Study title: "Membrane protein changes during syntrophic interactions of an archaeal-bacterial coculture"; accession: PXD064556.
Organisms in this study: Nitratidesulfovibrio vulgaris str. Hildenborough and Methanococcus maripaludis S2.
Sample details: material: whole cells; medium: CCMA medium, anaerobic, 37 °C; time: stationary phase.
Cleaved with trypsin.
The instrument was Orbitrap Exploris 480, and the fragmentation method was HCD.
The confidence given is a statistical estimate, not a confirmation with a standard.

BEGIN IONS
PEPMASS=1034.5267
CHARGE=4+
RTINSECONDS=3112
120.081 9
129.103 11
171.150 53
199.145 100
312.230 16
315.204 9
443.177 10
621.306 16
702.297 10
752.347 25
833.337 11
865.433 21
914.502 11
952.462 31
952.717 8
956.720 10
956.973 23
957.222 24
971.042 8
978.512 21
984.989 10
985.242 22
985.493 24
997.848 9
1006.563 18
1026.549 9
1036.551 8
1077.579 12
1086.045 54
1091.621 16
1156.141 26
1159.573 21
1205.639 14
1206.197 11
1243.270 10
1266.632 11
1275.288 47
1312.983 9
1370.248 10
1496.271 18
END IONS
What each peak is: {"immonium F": 120.08, "a(2)": 171.15, "b(2)": 199.15, "b(3)": 312.23, "PDTE internal": 443.18, "y(5)": 621.31, "y(6)": 752.35, "y(7)": 865.43, "y(34)^4": 956.72, "y(34)^4+i": 956.97, "y(34)^4+2i": 957.22, "y(8)": 978.51, "y(35)^4": 984.99, "y(35)^4+i": 985.24, "y(35)^4+2i": 985.49, "y(26)^3": 997.85, "y(9)": 1077.58, "y(22)^2": 1266.63, "y(34)^3": 1275.29, "y(35)^3": 1312.98, "y(26)^2": 1496.27}
Potential peptides:
  VVLPDTESTAMPSFKGPLEVEVEKTDEEVLLMSDLMR - 0.90
Chemical formula: C180H296N42O62S3
Theoretical neutral mass: 4134.0462 Da
Intensity explained: 62%
Bond coverage: 9 of 36
Protein match: Tungsten containing formylmethanofuran dehydrogenase, subunit D (fwdD, Q6LXU9)
Residues: 87-123
Species: Methanococcus maripaludis
Measured neutral mass: 4134.078 Da
Stretches of unproven order: P4-M11, P12-K15, G16-E28, S33-R37